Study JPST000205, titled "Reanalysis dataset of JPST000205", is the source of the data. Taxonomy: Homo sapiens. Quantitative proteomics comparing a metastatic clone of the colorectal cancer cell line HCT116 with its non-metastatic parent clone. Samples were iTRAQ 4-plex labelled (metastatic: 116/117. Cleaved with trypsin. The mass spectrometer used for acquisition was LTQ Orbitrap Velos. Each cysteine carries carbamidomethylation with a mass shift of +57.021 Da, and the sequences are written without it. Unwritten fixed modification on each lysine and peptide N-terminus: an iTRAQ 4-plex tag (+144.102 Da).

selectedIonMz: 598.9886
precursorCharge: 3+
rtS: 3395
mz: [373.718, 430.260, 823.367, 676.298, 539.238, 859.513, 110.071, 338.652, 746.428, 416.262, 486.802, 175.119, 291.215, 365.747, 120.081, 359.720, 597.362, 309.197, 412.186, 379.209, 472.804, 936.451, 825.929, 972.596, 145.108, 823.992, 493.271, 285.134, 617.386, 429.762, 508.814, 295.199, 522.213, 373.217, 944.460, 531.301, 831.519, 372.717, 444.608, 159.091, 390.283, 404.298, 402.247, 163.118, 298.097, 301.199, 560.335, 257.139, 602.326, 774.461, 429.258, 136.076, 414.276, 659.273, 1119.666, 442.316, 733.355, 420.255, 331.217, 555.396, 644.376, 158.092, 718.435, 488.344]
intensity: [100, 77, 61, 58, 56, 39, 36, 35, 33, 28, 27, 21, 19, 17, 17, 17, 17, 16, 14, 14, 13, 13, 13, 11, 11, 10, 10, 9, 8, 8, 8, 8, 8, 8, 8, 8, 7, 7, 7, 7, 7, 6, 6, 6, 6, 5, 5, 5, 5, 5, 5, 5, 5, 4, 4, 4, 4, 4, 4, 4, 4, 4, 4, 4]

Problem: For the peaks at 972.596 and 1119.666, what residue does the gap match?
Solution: The match is phenylalanine (F): gap 147.070, residue mass 147.068.

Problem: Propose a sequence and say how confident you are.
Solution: AKEELIFHCGFR [99%]

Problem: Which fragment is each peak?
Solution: y1 = 175.119 | y3 = 379.209 | y4 = 539.238 | y5 = 676.298 | y5^2 = 338.652 | y6 = 823.367 | y6^2 = 412.186 | y7 = 936.451 | b2 = 488.344 | b3 = 617.386 | b3^2 = 309.197 | b4 = 746.428 | b4^2 = 373.718 | b5 = 859.513 | b5^2 = 430.260 | b6 = 972.596 | b6^2 = 486.802 | b7 = 1119.666 | b7^2 = 560.335 | y1-NH3 = 158.092 | y4-NH3 = 522.213 | y5-NH3 = 659.273 | a4 = 718.435 | a5 = 831.519 | int(FH-CO) = 257.139 | int(FH) = 285.134 | int(HC) = 298.097 | int(KE) = 402.247 | int(KEEL) = 644.376 | imm(H) = 110.071 | imm(F) = 120.081 | cleaved tag = 145.108

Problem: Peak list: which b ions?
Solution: b2, b3, b4, b5, b6 and b7.

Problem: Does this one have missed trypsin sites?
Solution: Missed after K2; count 1.